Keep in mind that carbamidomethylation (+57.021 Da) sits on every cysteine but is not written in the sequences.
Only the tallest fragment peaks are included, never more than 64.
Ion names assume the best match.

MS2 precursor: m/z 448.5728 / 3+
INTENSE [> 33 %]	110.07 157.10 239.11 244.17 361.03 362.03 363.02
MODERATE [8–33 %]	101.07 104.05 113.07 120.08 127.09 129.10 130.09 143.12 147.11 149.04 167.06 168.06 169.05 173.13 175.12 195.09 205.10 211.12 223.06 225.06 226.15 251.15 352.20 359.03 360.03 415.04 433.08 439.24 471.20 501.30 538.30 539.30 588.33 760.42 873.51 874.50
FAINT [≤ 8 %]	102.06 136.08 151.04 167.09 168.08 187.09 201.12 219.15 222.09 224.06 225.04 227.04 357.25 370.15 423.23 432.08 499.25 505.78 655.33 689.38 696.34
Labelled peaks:
y_1 +K	147.11
y_2 +P	244.17
y_3 +L	357.25
y_5 +GS	501.30
y_6 +S	588.33
y_7 +T	689.38
y_8 +A	760.42
y_9 +L	873.51
y_10^2 +H	505.78
b_4	471.20
b_6 +LA	655.33
y_1-H2O	129.10
y_1-NH3	130.09
y_2-H2O	226.15
a_2	205.10
internal-THL	352.20
internal-MTH	370.15
internal-THLA	423.23
immonium M	104.05
immonium H	110.07
Putative IDs: {"TMTHLATSGSLPK": "99%"}
Molecular formula: C57H98N16O19S; Monoisotopic mass: 1342.6915 Da; Precursor mass error: +3.8 ppm; Bond coverage: 9 of 12; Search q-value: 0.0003; Organism: Chlamydomonas reinhardtii; Measured neutral mass: 1342.697 Da; Peptide ends: one end was not made by the enzyme; Residues the ladder does not order: T1-T3, G9-S10

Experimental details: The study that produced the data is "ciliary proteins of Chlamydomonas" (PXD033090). Origin (species): Chlamydomonas reinhardtii. Sample conditions: strain: 21gr (CC-1690, mt+); genotype: wild type; material: cilia. The sample was digested using trypsin. Measured on Q Exactive HF (HCD).